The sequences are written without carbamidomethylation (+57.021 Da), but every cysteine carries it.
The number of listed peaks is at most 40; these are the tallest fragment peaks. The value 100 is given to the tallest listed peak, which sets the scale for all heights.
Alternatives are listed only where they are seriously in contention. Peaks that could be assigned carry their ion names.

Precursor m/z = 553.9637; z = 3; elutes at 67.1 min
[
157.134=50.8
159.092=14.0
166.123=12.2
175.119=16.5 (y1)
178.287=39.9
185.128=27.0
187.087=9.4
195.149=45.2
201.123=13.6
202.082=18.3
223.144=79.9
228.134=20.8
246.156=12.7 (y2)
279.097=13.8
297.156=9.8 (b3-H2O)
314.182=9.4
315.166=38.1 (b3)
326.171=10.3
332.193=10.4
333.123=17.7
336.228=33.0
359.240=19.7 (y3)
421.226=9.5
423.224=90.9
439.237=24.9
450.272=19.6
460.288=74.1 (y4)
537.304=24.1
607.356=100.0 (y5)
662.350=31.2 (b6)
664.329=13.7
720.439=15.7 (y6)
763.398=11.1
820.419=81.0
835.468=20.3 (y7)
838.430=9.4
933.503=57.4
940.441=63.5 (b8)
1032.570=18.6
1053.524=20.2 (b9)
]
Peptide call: KGELSFYDIFTLAR
Est. probability: 99%
Mods: none
Chemical formula: C78H118N18O22
Calculated monoisotopic mass: 1658.8668 Da
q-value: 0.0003
From protein: Inner membrane protein YlaC (ylaC, P0AAS1)
Residues: 138-151
Measured neutral mass: 1658.869 Da

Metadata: The sample material stems from Escherichia coli. The sample: run type: fraction series; strain: K12; material: affinity pull-down eluate from cell lysate; genotype: SPA-tagged yacL; treatment: anti-FLAG pull-down, bait YacL; extract: sulfo-SDA crosslinked tryptic peptides, peptide size exclusion fraction; fraction: SEC fraction 08. The digest was prepared with trypsin. Instrument used: Orbitrap Fusion Lumos.